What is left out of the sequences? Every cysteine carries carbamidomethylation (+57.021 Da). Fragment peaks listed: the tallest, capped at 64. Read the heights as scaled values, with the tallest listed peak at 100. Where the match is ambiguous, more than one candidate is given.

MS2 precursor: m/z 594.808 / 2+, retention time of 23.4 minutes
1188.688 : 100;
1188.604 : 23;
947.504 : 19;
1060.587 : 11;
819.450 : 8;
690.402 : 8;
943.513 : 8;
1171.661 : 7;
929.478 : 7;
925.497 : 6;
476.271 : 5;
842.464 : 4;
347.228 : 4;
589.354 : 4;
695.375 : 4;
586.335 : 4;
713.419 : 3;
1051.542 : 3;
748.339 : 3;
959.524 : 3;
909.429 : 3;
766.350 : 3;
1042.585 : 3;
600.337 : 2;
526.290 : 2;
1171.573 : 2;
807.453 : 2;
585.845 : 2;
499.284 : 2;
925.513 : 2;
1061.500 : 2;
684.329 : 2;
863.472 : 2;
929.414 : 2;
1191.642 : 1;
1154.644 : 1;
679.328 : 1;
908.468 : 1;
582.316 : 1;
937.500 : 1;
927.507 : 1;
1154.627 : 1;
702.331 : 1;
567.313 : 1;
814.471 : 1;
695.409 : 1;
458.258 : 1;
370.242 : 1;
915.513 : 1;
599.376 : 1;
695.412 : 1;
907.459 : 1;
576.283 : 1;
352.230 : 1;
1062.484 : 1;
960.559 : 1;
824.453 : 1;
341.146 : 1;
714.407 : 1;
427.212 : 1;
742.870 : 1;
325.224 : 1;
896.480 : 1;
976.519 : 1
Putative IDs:
1. HNEIGQSYLK	probable
Molecular formula: C52H81N15O17 | Matched intensity: 13% | Organism: Chryseobacterium nematophagum | Neutral mass: 1187.601 Da | Residues whose order the peaks leave open: E3-I4, G5-S7, L9-K10
Assigned peaks:
695.375: y6
937.500: y8
1051.542: y9
766.350: b7
929.414: b8
748.339: b7-H2O
1188.604: p
Probable second peptide in the scan: KLQETIETVK, charge 2, m/z 594.85; its peaks: y3 347.228, y4 476.271, y5 589.354, b5 600.337, y6 690.402, b6 713.419, y7 819.450, b7 842.464, b8 943.513, y8 947.504, b9 1042.585, y9 1060.587

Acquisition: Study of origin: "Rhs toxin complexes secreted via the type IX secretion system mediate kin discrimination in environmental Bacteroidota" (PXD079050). Organism: Chryseobacterium nematophagum. Sample conditions: material: culture supernatant (secreted proteins); time: overnight culture; extract: TCA precipitation. The proteins were cleaved with trypsin. The instrument used was timsTOF HT.